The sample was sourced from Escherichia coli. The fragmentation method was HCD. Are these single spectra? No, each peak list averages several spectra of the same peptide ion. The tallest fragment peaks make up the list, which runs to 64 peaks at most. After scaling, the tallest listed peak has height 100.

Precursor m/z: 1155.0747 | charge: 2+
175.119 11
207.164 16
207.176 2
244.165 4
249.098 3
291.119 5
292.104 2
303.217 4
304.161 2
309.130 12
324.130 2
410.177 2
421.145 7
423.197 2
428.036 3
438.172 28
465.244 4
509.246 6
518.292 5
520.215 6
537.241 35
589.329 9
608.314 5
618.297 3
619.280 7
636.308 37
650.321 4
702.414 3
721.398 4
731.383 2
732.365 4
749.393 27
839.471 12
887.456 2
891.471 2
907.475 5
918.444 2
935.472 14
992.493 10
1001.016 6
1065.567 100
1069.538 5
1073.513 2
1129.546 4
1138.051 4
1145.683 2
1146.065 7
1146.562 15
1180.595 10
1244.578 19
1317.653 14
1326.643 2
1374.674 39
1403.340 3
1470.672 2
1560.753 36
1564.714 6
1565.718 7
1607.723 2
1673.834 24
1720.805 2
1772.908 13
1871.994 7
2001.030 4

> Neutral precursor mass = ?
Neutral mass: 2308.135 Da; formula: (m/z − 1.00728) × 2.

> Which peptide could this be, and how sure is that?
1) NGHEVVLWGHDPEHIATLER (99%)

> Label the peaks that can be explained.
y(9) 1065.567, y(12) 1374.674, b(6) 636.308, y(13) 1560.753, b(5) 537.241, b(4) 438.172, b(7) 749.393, y(14) 1673.834, b(11) 1244.578, prec-NH3²⁺ 1146.562, y(11) 1317.653, b(8) 935.472, y(15) 1772.908, y(7) 839.471, b(3) 309.130, y(1) 175.119, b(9) 992.493, y(10) 1180.595, y(5) 589.329, b(4)-NH3 421.145, b(6)-NH3 619.280, prec-H2O²⁺ 1146.065, a(5) 509.246, y(17)²⁺ 1001.016, b(5)-NH3 520.215, y(4) 518.292, b(3)-H2O 291.119, a(6) 608.314, y(18)²⁺ 1069.538, a(8) 907.475, a(7) 721.398, b(7)-NH3 732.365, internal HEVV 465.244, y(17) 2001.030, y(11)-H2O²⁺ 650.321, b(10) 1129.546, y(6) 702.414, b(6)-H2O 618.297, internal GHEV 423.197, b(8)-NH3 918.444, b(13) 1470.672, a(4) 410.177, b(14) 1607.723, b(15) 1720.805, b(7)-H2O 731.383, y(2) 304.161, internal GHE 324.130, b(3)-NH3 292.104

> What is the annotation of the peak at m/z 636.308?
m/z 636.308 is identified as b(6), representing the first 6 residues (NGHEVV), charge 1+.

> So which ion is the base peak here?
Peak at m/z 1065.567, assigned y(9): the last 9 residues (PEHIATLER), charge 1+.

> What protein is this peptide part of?
Glycerol-3-phosphate dehydrogenase [NAD(P)+] (gpsA, P0A6S7), residues 27 to 46.

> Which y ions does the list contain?
y1, y2, y4, y5, y6, y7, y9, y10, y11, y12, y13, y14, y15, y17 and y18.